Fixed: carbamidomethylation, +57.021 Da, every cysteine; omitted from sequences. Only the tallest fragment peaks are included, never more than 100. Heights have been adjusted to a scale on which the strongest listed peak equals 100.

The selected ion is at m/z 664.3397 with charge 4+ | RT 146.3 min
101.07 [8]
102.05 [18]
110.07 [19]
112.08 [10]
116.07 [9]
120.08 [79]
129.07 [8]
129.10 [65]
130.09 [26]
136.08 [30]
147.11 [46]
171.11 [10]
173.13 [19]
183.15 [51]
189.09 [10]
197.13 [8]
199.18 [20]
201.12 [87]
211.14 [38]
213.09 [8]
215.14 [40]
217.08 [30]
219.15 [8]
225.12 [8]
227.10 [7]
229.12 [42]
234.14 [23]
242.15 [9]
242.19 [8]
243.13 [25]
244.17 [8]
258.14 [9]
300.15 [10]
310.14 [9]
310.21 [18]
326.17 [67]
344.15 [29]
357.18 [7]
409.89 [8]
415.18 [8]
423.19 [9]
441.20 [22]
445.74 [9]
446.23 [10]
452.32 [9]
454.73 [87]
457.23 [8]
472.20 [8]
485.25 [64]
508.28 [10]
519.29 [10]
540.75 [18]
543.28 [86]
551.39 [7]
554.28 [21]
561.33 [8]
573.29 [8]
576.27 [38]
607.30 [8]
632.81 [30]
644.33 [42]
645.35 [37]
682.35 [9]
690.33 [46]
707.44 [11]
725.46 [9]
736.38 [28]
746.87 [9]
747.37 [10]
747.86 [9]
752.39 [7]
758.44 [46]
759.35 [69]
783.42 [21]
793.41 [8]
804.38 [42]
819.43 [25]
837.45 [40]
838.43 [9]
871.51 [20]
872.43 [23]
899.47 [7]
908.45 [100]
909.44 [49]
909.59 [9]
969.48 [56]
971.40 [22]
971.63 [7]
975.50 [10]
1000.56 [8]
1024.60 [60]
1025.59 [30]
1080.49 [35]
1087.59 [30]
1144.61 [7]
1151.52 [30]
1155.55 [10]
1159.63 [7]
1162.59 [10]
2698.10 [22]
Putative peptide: LLGHSLDTPLDIDIAGDPEYERSK - almost certain, 99%
Elemental formula: C116H184N30O41
Intensity explained: 41%
Cleavages seen: 13 of 23
Protein match: Protocadherin-1 (PCDH1, Q08174)
Position in protein: 825-848
Organism: Homo sapiens
Neutral mass: 2653.330 Da
What each peak is:
* 147.11 = y1
* 234.14 = y2
* 519.29 = y4
* 682.35 = y5
* 908.45 = y7
* 454.73 = y7^2
* 1080.49 = y9
* 540.75 = y9^2
* 1151.52 = y10
* 576.27 = y10^2
* 632.81 = y11^2
* 690.33 = y12^2
* 746.87 = y13^2
* 804.38 = y14^2
* 909.44 = y16^2
* 508.28 = b5
* 837.45 = b8
* 1162.59 = b11
* 129.10 = y1-18
* 130.09 = y1-17
* 819.43 = b8-18
* 1144.61 = b11-18
* 199.18 = a2
* 242.15 = internal-IAG
* 300.15 = internal-DIA
* 326.17 = internal-PLD
* 344.15 = internal-DID
* 357.18 = internal-DIAG
* 457.23 = internal-LDID
* 554.28 = internal-PLDID
* 102.05 = Imm-E
* 110.07 = Imm-H
* 136.08 = Imm-Y
* 747.37 = y13^2+i

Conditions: The sample was prepared from Homo sapiens. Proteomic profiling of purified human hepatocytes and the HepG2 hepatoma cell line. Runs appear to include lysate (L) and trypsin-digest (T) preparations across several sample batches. Conditions of this sample: method: Q Exactive, LC-MS/MS. The method of fragmentation was HCD.